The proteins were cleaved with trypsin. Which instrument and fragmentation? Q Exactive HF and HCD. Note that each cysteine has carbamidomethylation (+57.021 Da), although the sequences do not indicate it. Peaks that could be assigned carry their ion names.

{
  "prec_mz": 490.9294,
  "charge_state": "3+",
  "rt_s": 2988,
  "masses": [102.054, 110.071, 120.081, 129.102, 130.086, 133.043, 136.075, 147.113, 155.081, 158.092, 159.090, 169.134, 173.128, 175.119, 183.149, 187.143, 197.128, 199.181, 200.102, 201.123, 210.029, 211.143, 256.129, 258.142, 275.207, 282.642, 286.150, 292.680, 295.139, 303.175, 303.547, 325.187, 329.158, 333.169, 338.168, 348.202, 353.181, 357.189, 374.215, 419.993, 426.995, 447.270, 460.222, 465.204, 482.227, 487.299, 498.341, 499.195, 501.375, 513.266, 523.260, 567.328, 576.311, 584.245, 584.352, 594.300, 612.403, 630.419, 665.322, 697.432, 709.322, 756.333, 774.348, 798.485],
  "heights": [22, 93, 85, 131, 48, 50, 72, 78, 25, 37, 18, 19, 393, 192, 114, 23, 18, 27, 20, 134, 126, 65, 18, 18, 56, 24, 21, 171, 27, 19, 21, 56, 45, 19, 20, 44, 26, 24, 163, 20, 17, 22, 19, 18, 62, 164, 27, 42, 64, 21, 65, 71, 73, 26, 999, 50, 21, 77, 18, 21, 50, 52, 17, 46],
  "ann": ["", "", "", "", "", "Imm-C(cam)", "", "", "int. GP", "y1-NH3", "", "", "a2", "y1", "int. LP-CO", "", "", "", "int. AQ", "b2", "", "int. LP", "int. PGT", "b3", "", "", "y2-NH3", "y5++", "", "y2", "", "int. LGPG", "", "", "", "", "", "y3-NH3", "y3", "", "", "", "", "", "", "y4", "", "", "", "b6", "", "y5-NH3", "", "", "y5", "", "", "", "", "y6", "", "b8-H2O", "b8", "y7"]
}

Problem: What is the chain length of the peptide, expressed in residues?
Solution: Residue count: 14.

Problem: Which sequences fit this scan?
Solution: SLGPGTCTLPLAQR 0.99

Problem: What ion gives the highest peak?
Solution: The ion y5 gives the peak at m/z 584.352; it corresponds to the last 5 residues (PLAQR), charge 1+.